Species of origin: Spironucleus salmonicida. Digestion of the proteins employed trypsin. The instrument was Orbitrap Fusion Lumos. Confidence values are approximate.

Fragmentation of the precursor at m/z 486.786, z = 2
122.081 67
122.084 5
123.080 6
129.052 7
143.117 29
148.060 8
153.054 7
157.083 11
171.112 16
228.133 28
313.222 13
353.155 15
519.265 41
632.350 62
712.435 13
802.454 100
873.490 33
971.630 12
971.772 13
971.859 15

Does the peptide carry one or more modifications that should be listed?
Modifications to report: none.

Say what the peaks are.
519.265,y4
632.350,y5
802.454,y7
873.490,y8
171.112,b2
228.133,b3
143.117,a2

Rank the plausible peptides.
VAGIITWGR (99%)

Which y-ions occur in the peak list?
y4, y5, y7 and y8.

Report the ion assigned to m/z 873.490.
m/z 873.490 is labelled y8, which refers to the last 8 residues (AGIITWGR), charge 1+.